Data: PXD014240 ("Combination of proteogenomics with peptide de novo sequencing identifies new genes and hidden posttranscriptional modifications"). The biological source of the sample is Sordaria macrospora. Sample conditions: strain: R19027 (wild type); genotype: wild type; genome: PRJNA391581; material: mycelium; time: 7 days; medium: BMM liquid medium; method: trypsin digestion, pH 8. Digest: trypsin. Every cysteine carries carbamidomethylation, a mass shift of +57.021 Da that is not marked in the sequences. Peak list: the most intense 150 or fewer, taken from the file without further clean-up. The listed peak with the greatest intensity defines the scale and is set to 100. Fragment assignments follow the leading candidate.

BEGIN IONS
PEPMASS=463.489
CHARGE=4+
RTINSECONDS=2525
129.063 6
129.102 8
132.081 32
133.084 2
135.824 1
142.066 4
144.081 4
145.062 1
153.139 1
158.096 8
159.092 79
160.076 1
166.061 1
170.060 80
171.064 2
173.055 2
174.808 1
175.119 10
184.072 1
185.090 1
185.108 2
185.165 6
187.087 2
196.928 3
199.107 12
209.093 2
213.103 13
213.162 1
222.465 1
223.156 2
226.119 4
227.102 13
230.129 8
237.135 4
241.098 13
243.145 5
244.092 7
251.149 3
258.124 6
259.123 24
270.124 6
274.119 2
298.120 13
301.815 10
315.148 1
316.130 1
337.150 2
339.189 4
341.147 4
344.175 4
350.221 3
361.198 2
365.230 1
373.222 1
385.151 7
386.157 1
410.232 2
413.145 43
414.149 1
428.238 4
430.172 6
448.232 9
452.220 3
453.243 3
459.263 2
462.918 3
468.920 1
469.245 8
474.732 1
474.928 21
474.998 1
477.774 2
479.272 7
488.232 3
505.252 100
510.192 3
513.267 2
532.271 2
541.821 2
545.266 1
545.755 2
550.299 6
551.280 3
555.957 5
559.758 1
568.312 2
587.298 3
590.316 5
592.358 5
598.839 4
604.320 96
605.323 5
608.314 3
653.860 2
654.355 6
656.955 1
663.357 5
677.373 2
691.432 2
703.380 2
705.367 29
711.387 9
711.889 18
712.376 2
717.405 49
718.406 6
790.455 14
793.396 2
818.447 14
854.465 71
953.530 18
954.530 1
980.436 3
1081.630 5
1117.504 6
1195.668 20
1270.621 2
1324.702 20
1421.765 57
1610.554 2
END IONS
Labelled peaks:
mz,ion
175.119,y1
361.198,y2
448.232,y3
505.252,y4
604.320,y5
717.405,y6
854.465,y7
953.530,y8
1081.630,y9
1195.668,y10
1324.702,y11
1421.765,y12
711.387,y12(2+)
258.124,b2
315.148,b3
430.172,b4
344.175,y2-17
488.232,y4-17
587.298,y5-17
653.860,y11-18(2+)
980.436,b9-17
1117.504,b10-17
230.129,a2
145.062,internal-GS
173.055,internal-GD
199.107,internal-PE-28
209.093,internal-PE-18
223.156,internal-HL-28
227.102,internal-PE
237.135,internal-VH
243.145,internal-NK
244.092,internal-EN
251.149,internal-HL
274.119,internal-SW
341.147,internal-PEN
350.221,internal-VHL
365.230,internal-KVH
479.272,internal-NKVH
568.312,internal-PENKV
705.367,internal-PENKVH
159.092,immonium W
605.323,y5+i
718.406,y6+i
954.530,y8+i
Candidates:
#1 WAGDPENKVHLVGSWR (confidence 0.99)
PTMs: none; Molecular formula: C84H123N25O23; Matched intensity: 60%; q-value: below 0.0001; Protein: NIPSNAP domain-containing protein (SMACR_09107, A0A8S8ZKG7); Protein's organism: Sordaria macrospora; Precursor neutral mass: 1849.927 Da